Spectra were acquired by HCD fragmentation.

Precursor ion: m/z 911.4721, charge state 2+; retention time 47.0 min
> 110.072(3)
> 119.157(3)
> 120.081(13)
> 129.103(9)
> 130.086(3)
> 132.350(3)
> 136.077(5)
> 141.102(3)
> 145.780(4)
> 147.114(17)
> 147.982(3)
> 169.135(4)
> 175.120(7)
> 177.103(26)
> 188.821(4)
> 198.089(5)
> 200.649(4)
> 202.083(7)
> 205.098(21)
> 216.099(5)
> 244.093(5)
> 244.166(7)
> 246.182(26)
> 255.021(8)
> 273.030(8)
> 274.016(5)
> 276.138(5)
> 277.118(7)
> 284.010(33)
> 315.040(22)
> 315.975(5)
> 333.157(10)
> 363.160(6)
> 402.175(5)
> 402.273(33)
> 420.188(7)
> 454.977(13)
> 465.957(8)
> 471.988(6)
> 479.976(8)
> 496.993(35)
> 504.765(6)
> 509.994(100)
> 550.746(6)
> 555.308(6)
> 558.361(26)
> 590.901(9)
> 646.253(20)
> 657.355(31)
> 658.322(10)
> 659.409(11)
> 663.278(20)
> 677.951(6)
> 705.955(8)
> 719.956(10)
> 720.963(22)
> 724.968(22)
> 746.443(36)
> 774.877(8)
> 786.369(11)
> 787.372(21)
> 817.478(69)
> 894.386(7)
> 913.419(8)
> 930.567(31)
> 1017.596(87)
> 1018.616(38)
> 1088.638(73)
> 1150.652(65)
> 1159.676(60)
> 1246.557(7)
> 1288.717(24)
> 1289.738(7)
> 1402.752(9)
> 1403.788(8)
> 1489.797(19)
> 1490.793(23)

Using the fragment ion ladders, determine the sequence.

Given a precursor m/z of 911.4721 and a charge of 2+, the neutral mass equals 1820.930 Da.

Stepping through the y ions from the C-terminus, beginning from water plus a proton (19.018):
y1 147.114: +128.096 = K
y2 246.182: +99.068 = V
y? 402.273: +156.091 = possibly R, or G + V
y? 558.361: +156.088 = possibly R, or G + V
y? 659.409: +101.048 = T
y? 746.443: +87.034 = S
y? 817.478: +71.035 = A
y? 930.567: +113.089 = L/I
y? 1017.596: +87.029 = S
y? 1088.638: +71.042 = A
y? 1159.676: +71.038 = A
y? 1288.717: +129.041 = E
y? 1402.752: +114.035 = N
y? 1489.797: +87.045 = S
From the last y ion to the whole peptide (MH+): 332.14 = a stretch of undetermined residues

From the N-terminus, the b series, with one proton (1.007) as its origin:
b2 205.098: +204.091 = possibly F + G
b3 333.157: +128.059 = Q
b4 420.188: +87.031 = S
b6 663.278: +243.090 = possibly D + Q, or E + N, or G + W

From these steps alone: <gap 204.091>QSNEAASLAST<gap 156.088><gap 156.091>VK. I and L are not distinguished.

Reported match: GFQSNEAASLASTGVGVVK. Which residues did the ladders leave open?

GF accounts for the 204.091 gap (calc. 204.090).
GV accounts for the 156.088 gap (calc. 156.090).
GV accounts for the 156.091 gap (calc. 156.090).
Peptide mass: 1820.927 Da (calculated).

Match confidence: high
Fragment matches: 147.11 y1; 246.18 y2; 402.27 y4; 558.36 y6; 659.41 y7; 746.44 y8; 817.48 y9; 930.57 y10; 1017.60 y11; 1088.64 y12; 1159.68 y13; 1288.72 y14; 1402.75 y15; 1489.80 y16; 205.10 b2; 333.16 b3; 420.19 b4; 663.28 b6; 129.10 y1-18; 130.09 y1-17; 402.18 b4-18; 646.25 b6-17; 1246.56 b13-18; 177.10 a2; 198.09 QS-18 internal; 202.08 SN internal; 216.10 QS internal; 244.09 NE internal; 120.08 Imm-F; 1490.79 y16 iso1